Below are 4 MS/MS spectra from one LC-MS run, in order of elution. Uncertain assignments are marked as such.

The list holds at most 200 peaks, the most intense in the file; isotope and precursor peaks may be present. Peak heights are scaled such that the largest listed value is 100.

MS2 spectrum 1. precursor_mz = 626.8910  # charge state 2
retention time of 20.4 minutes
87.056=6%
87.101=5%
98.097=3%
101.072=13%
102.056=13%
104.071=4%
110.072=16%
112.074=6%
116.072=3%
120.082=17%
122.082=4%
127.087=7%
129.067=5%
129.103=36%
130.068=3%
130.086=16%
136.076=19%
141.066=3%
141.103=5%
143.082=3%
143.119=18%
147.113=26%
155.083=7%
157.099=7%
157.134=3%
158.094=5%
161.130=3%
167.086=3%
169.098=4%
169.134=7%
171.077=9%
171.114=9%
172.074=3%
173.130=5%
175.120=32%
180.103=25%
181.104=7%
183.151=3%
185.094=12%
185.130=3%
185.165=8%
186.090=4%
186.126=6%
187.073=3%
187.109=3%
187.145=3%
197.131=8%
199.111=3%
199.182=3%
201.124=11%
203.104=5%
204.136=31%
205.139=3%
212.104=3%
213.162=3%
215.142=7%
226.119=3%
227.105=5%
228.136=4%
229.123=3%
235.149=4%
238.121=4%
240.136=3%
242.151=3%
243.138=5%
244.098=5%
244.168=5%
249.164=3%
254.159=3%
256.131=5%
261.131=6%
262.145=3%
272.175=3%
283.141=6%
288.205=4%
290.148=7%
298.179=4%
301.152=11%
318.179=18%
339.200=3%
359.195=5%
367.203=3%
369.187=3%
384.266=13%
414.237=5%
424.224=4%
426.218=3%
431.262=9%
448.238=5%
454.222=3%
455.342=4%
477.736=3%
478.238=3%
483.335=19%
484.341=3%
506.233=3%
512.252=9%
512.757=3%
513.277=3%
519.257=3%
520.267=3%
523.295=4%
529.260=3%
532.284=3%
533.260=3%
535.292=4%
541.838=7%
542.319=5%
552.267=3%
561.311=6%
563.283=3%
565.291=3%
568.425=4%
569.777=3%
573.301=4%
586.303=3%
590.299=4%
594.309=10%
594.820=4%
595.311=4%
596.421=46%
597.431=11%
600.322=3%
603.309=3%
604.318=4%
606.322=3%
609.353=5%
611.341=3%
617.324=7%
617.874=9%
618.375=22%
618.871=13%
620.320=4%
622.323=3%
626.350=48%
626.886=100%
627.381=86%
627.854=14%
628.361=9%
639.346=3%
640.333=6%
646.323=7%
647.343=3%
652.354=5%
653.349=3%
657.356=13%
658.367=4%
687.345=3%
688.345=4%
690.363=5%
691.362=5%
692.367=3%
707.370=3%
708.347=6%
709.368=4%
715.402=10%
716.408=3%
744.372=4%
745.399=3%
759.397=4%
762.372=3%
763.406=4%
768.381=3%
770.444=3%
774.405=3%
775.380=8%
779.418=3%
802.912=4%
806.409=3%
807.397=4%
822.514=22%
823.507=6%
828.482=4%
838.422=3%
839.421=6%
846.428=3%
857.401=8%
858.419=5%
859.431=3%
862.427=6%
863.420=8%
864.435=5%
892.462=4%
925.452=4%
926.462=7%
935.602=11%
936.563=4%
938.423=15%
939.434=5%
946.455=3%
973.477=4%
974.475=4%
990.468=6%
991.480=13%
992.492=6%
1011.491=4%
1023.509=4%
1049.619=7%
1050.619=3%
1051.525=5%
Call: AVGK[Dimethyl]VIPELNGK (strong, 90%)
Labelled peaks:
mz,ion
87.056,imm N
102.056,imm E
129.103,y1-H2O
130.086,y1-NH3
143.119,a2
147.113,y1
171.114,b2
186.126,y2-H2O
187.109,y2-NH3
204.136,y2
205.139,y2 isotope
228.136,b3
301.152,y3-NH3
318.179,y3
384.266,b4
414.237,y4-NH3
431.262,y4
483.335,b5
484.341,b5 isotope
541.838,y10²⁺
568.425,a6
596.421,b6
617.874,p-H2O²⁺
618.375,p-NH3²⁺
618.871,p-NH3²⁺ isotope
626.886,p²⁺
639.346,y6-H2O
640.333,y6-NH3
657.356,y6
770.444,y7
822.514,b8
935.602,b9

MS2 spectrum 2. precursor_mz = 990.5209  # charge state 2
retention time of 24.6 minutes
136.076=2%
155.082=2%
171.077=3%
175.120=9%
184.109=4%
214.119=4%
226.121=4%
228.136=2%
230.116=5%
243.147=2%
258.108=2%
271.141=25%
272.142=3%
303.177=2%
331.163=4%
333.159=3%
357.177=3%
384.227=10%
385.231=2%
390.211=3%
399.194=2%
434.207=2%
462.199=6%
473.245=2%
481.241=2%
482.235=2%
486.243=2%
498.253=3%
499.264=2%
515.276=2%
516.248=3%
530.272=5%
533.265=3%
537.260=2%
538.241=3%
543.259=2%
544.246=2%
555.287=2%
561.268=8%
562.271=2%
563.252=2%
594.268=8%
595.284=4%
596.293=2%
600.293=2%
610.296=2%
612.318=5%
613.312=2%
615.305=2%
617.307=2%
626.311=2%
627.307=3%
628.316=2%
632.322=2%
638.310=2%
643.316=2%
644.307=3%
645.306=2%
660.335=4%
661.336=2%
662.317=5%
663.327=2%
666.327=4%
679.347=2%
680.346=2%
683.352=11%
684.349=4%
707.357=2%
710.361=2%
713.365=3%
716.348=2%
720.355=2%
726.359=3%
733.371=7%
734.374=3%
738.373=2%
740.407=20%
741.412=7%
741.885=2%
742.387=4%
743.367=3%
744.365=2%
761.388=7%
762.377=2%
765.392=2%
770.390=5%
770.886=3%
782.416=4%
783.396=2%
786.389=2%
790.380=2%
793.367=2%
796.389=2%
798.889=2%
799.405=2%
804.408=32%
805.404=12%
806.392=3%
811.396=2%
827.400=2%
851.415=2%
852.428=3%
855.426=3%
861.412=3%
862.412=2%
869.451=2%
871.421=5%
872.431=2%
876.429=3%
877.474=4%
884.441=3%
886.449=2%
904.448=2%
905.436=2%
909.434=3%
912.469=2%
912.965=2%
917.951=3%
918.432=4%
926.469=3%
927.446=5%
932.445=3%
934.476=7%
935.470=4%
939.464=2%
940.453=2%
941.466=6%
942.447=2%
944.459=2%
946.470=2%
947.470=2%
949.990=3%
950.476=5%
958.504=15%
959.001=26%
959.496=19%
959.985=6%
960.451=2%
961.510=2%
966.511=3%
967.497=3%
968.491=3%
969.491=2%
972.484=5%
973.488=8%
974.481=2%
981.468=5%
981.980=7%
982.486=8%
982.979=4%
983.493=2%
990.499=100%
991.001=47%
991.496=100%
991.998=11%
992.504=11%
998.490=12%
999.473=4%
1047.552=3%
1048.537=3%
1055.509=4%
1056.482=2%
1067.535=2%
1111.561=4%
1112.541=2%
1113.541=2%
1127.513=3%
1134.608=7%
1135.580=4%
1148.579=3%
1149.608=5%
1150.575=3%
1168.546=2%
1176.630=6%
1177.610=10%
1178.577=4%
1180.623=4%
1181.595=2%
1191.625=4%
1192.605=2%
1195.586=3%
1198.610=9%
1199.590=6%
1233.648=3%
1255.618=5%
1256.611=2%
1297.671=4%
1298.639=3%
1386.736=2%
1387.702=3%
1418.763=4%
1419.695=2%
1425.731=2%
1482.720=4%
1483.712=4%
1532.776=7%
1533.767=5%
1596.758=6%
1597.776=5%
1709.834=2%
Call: [Carbamidomethyl]-VNINGGAVSLGHPIGM[Oxidation]SGAR (moderate, 65%)
Labelled peaks:
mz,ion
175.120,y1
228.136,internal GAV
243.147,a2
271.141,b2
272.142,b2 isotope
303.177,y3
384.227,b3
385.231,b3 isotope
390.211,y4
481.241,b4-NH3
530.272,y6-CH4SO
555.287,b5
594.268,y6
595.284,b6-NH3
596.293,b6-NH3 isotope
612.318,b6
666.327,b7-NH3
683.352,b7
707.357,y7
713.365,y15²⁺
733.371,y16-NH3²⁺
740.407,y8-CH4SO
741.412,y8-CH4SO isotope
741.885,y16²⁺
765.392,b8-NH3
782.416,b8
786.389,y8-H2O
790.380,y17-NH3²⁺
798.889,y17²⁺
804.408,y8
852.428,b9-NH3
869.451,b9
912.469,y19²⁺
912.965,y19²⁺ isotope
941.466,y9
981.468,y10-NH3
981.980,p-NH3²⁺
982.486,p-NH3²⁺ isotope
982.979,p-NH3²⁺ 2nd isotope
998.490,y10
1111.561,y11
1134.608,y12-CH4SO
1176.630,b12
1181.595,y12-NH3
1198.610,y12
1297.671,y13
1386.736,b14
1418.763,y16-CH4SO
1425.731,y15

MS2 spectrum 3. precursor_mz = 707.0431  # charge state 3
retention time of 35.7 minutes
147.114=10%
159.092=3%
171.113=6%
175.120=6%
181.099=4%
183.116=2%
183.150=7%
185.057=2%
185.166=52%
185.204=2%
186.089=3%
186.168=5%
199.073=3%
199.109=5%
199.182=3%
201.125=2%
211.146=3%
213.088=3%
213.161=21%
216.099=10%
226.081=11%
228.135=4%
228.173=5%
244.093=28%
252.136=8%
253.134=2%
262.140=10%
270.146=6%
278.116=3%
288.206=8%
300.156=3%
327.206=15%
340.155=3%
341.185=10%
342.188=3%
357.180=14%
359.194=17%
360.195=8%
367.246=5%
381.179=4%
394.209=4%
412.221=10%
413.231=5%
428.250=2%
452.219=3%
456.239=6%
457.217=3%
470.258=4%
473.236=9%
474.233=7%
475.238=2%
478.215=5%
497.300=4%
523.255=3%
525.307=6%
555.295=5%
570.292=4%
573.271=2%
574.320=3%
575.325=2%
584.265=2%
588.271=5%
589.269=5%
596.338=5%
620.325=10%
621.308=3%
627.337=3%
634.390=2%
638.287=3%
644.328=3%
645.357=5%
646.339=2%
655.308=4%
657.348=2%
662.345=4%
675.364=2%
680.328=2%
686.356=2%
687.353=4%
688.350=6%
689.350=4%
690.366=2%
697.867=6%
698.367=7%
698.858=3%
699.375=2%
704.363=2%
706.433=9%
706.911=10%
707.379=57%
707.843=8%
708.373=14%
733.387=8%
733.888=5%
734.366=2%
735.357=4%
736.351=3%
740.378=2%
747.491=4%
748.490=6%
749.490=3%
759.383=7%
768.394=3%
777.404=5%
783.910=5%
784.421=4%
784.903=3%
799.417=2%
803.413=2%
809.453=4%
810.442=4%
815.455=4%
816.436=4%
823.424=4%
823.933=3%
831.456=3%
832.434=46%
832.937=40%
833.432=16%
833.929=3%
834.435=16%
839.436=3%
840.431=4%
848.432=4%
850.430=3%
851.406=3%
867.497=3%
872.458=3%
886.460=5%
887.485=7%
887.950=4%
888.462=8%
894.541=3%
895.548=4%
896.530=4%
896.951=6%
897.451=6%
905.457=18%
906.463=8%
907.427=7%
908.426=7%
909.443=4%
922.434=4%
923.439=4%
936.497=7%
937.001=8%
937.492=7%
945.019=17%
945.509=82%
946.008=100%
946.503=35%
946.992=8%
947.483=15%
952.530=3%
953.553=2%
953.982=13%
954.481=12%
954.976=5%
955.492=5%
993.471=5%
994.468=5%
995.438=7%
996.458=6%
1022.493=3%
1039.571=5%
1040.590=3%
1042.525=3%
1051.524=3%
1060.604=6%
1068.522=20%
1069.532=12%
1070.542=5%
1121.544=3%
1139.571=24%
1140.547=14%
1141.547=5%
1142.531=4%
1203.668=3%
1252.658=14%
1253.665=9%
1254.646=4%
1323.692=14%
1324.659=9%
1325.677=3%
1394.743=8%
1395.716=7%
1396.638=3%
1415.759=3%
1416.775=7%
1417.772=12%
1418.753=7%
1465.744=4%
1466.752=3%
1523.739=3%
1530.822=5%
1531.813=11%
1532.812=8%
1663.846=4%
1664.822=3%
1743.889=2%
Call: VINEPTAAALAYGLDK[Methyl]SEDK (strong, 85%)
Labelled peaks:
mz,ion
147.114,y1
185.166,a2
186.168,a2 isotope
213.161,b2
252.136,internal PTA-H2O
262.140,y2
270.146,internal PTA
327.206,b3
341.185,internal PTAA
342.188,internal PTAA isotope
357.180,internal INE
359.194,internal K[Methyl]SE
360.195,internal K[Methyl]SE isotope
412.221,internal PTAAA
428.250,a4
456.239,b4
478.215,y4
525.307,internal PTAAAL
570.292,y10²⁺
620.325,y5
662.345,y12²⁺
697.867,y13²⁺
698.367,y13²⁺ isotope
733.387,y14²⁺
733.888,y14²⁺ isotope
735.357,y6
783.910,y15²⁺
823.424,y16-H2O²⁺
823.933,y16-H2O²⁺ isotope
832.434,y16²⁺
832.937,y16²⁺ isotope
833.432,y16²⁺ 2nd isotope
833.929,y16²⁺ 3rd isotope
848.432,y7
850.430,b9-NH3
887.950,y17-H2O²⁺
896.951,y17²⁺
897.451,y17²⁺ isotope
905.457,y8
906.463,y8 isotope
953.982,y18²⁺
954.481,y18²⁺ isotope
954.976,y18²⁺ 2nd isotope
1068.522,y9
1069.532,y9 isotope
1070.542,y9 2nd isotope
1121.544,y10-H2O
1139.571,y10
1252.658,y11
1253.665,y11 isotope
1254.646,b13-NH3
1323.692,y12
1394.743,y13
1465.744,y14
1466.752,y14 isotope
1663.846,y16

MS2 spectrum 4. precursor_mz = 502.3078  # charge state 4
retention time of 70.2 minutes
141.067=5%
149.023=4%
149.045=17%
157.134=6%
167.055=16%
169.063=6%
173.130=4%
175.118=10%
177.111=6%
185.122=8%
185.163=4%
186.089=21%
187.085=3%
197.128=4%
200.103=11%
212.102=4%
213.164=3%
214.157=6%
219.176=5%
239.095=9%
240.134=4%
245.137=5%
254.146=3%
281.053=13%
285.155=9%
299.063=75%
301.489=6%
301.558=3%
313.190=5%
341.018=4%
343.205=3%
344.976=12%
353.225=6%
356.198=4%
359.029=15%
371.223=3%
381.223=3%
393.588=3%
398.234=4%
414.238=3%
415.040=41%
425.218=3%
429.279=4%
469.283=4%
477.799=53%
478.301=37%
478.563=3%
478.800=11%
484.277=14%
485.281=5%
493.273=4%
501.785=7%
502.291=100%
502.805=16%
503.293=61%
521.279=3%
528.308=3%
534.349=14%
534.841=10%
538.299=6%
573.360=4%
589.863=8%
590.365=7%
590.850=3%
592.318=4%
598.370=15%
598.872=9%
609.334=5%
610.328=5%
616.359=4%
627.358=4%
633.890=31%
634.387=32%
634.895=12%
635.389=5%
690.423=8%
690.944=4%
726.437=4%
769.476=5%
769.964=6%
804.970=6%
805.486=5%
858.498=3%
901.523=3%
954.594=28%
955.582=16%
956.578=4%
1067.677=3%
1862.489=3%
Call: ANVIASALAQIPQK[Dimethyl]VLWR (strong, 85%)
Labelled peaks:
mz,ion
169.063,b2-NH3
175.118,y1
186.089,b2
285.155,b3
313.190,internal LAQ
398.234,b4
429.279,y6²⁺
469.283,b5
477.799,y7²⁺
478.301,y7²⁺ isotope
478.800,y7²⁺ 2nd isotope
534.349,y8²⁺
538.299,b6-H2O
573.360,y4
589.863,y9-NH3²⁺
590.365,y9-NH3²⁺ isotope
598.370,y9²⁺
598.872,y9²⁺ isotope
609.334,b7-H2O
610.328,b7-NH3
627.358,b7
633.890,y10²⁺
634.387,y10²⁺ isotope
634.895,y10²⁺ 2nd isotope
690.423,y11²⁺
769.476,y13²⁺
804.970,y14²⁺
954.594,y7
1067.677,y8

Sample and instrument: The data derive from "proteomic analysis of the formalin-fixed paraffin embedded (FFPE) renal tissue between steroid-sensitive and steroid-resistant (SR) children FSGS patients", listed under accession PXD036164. The sample under study is from Homo sapiens. The sample: material: kidney biopsy, formalin-fixed paraffin-embedded; clinical group: focal segmental glomerulosclerosis (children). Proteins were digested with trypsin. The peptide ions were fragmented by HCD; the mass spectrometer was Q Exactive HF.